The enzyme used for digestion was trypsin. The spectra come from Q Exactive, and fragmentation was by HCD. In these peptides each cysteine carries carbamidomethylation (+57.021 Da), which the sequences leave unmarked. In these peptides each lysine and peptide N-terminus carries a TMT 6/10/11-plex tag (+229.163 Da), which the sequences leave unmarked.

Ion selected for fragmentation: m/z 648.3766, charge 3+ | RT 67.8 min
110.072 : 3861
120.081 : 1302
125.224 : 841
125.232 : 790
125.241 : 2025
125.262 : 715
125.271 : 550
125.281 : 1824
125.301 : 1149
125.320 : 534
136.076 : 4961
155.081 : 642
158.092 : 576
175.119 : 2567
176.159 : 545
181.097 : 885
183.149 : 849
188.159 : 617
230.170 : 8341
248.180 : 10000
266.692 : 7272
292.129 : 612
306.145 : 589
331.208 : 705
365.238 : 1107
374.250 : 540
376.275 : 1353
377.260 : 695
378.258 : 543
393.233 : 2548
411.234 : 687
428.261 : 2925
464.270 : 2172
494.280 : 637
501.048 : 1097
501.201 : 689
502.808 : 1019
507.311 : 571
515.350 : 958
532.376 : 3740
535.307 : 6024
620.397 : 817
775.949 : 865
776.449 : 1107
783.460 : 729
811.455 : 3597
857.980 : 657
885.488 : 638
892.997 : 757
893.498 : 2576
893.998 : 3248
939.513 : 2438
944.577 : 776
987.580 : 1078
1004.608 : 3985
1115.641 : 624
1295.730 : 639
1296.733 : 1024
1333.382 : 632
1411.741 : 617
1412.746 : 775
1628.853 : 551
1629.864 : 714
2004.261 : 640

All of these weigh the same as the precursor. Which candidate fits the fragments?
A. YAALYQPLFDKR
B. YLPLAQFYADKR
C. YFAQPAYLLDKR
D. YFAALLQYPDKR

YAALYQPLFDKR, labeled A.

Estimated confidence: secure, 99%
Peak assignments: 120.08: immonium F | 136.08: immonium Y | 158.09: y1-NH3 | 175.12: y1 | 230.17: intact tag | 266.69: y2^2 | 292.13: YQ internal | 365.24: a1 | 393.23: b1 | 464.27: b2 | 502.81: y6^2 | 507.31: a3 | 515.35: y2-NH3 | 532.38: y2 | 535.31: b3 | 775.95: y11^2 | 776.45: y11^2+i | 783.46: a5 | 811.46: b5 | 939.51: b6 | 987.58: y6-NH3 | 1004.61: y6 | 1115.64: y7-NH3 | 1295.73: y8 | 1411.74: b10 | 1412.75: b10+i